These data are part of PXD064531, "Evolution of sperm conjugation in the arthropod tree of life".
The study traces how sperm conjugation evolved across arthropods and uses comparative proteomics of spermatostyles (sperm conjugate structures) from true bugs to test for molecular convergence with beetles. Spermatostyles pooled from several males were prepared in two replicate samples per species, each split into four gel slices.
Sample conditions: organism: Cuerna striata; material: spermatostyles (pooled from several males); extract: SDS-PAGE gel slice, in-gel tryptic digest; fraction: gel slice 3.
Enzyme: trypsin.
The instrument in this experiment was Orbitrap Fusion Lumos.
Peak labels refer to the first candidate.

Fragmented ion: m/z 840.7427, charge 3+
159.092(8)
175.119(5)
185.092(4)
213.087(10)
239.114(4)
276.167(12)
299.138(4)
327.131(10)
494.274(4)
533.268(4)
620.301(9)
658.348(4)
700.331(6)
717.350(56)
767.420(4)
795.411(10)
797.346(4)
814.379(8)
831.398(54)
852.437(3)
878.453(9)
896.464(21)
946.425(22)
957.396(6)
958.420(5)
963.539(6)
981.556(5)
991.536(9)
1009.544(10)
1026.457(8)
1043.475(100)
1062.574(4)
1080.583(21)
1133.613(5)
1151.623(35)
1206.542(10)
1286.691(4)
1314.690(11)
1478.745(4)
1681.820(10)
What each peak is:
m/z 175.119: y1
m/z 276.167: y2
m/z 533.268: y4
m/z 620.301: y5
m/z 717.350: y6
m/z 831.398: y7
m/z 946.425: y8
m/z 1043.475: y9
m/z 1206.542: y10
m/z 658.348: b6
m/z 795.411: b7
m/z 896.464: b8
m/z 1009.544: b9
m/z 1080.583: b10
m/z 1151.623: b11
m/z 1314.690: b12
m/z 700.331: y6-NH3
m/z 814.379: y7-NH3
m/z 1026.457: y9-NH3
m/z 878.453: b8-H2O
m/z 991.536: b9-H2O
m/z 1062.574: b10-H2O
m/z 1133.613: b11-H2O
m/z 767.420: a7
m/z 981.556: a9
m/z 1286.691: a12
m/z 185.092: int. PS
m/z 213.087: int. PD
m/z 239.114: int. HT
m/z 299.138: int. NPS
m/z 327.131: int. PDN
m/z 159.092: imm. W
Best candidate: STWGLLHTIAAYYPDNPSQETR (prob. 0.99)
Calculated mass: 2519.2081 Da
Share of listed intensity explained: 92%
Stretches of unproven order: S1-L6, Q19-E20